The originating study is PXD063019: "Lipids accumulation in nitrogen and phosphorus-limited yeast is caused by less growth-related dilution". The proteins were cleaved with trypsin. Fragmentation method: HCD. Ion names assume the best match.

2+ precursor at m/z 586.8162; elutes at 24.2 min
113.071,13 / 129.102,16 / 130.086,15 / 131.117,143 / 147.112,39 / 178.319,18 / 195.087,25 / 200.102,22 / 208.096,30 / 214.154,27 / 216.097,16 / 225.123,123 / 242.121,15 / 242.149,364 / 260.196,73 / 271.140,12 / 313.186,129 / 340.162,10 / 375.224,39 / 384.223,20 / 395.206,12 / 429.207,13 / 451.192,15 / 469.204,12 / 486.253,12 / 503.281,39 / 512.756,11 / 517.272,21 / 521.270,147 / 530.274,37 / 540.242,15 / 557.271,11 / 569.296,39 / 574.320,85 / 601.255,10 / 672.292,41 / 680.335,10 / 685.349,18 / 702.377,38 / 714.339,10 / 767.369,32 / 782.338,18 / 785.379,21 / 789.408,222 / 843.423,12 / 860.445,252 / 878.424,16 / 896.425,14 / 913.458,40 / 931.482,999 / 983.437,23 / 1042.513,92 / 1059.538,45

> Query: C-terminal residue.
Lysine, symbol K.

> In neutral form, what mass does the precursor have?
It comes to 1171.618 Da, via (m/z − 1.00728) × 2.

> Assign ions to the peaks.
147.112 -> y1, 260.196 -> y2, 375.224 -> y3, 503.281 -> y4, 574.320 -> y5, 702.377 -> y6, 789.408 -> y7, 395.206 -> y7²⁺, 860.445 -> y8, 931.482 -> y9, 1059.538 -> y10, 530.274 -> y10²⁺, 242.149 -> b2, 313.186 -> b3, 384.223 -> b4, 129.102 -> y1-H2O, 130.086 -> y1-NH3, 486.253 -> y4-NH3, 685.349 -> y6-NH3, 843.423 -> y8-NH3, 1042.513 -> y10-NH3, 521.270 -> y10-H2O²⁺, 225.123 -> b2-NH3, 214.154 -> a2, 200.102 -> internal QA, 216.097 -> internal SQ, 271.140 -> internal QAA

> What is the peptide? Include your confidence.
IQAASQAQDIK, high, 99%

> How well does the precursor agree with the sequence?
Compared with the calculated m/z (586.8171), the error amounts to -1.6 ppm.

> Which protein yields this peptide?
Superoxide dismutase (FGENESH: predicted gene_8.193, A0A0K3CIK6, Rhodotorula toruloides), residues 38 to 48 (not unique: other genes encoding it, 3).

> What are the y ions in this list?
y1, y2, y3, y4, y5, y6, y7, y8, y9 and y10.

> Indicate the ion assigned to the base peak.
m/z 931.482 is due to y9, that is, the last 9 residues (AASQAQDIK), charge 1+.